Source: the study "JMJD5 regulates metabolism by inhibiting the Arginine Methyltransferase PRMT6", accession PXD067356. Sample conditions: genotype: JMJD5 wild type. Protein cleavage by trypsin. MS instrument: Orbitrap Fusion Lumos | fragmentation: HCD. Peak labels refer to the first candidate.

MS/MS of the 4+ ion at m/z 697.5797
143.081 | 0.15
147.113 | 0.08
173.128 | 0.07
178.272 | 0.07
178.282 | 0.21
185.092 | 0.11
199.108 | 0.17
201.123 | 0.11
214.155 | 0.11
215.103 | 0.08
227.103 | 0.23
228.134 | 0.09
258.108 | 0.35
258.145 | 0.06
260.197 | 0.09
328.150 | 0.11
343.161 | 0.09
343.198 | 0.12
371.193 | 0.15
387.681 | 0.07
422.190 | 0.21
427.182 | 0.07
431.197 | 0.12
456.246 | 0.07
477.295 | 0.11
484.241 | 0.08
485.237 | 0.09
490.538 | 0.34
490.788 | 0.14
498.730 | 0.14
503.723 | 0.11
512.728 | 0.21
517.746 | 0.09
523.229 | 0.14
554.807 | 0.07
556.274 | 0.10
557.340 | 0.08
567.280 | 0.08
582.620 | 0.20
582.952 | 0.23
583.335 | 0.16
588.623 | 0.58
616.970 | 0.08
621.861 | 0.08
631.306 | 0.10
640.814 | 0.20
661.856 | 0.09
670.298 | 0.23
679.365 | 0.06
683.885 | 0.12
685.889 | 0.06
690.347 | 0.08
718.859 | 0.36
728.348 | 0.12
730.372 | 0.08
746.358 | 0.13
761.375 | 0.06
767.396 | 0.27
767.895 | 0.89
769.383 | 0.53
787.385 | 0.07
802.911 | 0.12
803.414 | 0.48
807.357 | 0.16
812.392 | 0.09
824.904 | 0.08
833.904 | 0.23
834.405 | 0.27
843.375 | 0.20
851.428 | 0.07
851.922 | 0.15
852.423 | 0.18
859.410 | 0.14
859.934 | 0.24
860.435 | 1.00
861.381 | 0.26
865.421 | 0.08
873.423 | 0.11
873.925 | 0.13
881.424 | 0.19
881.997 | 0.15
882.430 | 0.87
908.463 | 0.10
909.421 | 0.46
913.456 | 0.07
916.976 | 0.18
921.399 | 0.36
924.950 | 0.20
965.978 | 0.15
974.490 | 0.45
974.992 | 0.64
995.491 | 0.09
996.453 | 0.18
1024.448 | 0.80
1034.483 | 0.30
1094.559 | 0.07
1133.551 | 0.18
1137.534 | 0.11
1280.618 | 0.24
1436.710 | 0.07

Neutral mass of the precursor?
A neutral mass of 2786.290 Da follows from (m/z − 1.00728) × 4.

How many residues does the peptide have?
Residue count: 24.

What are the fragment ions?
185.092	a2
258.145	internal TGV
328.150	internal PET
387.681	b7 2+
431.197	b8 2+
484.241	internal PETGV
503.723	b9-H2O 2+
512.728	b9 2+
517.746	y8 2+
523.229	y4
556.274	y14 3+
567.280	y9 2+
588.623	y15 3+
631.306	internal PETGVF
640.814	y10 2+
670.298	y5
690.347	y11 2+
718.859	y12 2+
769.383	y13 2+
807.357	y6
824.904	y14-H2O 2+
833.904	y14 2+
834.405	y14 2+ isotope
843.375	b8-H2O
861.381	b8
873.423	y15-H2O 2+
873.925	y15-NH3 2+
882.430	y15 2+
921.399	y7
924.950	b17-H2O 2+
996.453	a9
1024.448	b9
1034.483	y8
1133.551	y9
1280.618	y10
1436.710	y12

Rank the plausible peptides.
DPGFRNSSYPETGVFVINHFTC(cam)RS [99%]

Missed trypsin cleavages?
The number of missed sites is 2: after R5 and R23.